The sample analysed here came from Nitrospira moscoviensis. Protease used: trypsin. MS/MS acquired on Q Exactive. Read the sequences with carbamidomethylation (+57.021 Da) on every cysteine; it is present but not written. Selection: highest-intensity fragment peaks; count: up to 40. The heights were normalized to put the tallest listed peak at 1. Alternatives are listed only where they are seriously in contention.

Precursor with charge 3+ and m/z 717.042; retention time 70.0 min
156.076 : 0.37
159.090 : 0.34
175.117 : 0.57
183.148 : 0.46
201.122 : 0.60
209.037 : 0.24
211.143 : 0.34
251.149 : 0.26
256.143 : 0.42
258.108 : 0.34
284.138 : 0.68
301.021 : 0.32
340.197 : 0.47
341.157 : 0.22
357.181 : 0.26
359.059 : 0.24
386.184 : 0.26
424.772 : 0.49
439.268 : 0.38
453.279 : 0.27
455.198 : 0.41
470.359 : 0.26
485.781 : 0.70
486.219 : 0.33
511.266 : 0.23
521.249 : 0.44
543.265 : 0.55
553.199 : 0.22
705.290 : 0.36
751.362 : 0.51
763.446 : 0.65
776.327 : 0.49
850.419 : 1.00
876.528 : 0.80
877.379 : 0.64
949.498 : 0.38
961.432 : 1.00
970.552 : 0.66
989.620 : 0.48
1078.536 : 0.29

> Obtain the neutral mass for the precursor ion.
With 1.00728 as the proton mass, (m/z − 1.00728) × 3 = 2148.104 Da.

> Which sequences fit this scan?
IPGGKPVGGLIPWTASYNQGH (firm, 99%)

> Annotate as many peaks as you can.
876.528 b(10), 763.446 b(9), 877.379 y(8), 776.327 y(7), 989.620 b(11), 340.197 int(PGGK), 183.148 a(2), 455.198 y(4), 156.076 y(1), 705.290 y(6), 159.090 immonium W, 211.143 b(2), 453.279 b(5), 341.157 y(3)

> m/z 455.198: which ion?
m/z: 455.198 | Ion: y(4) | Description: the last 4 residues (NQGH), charge 1+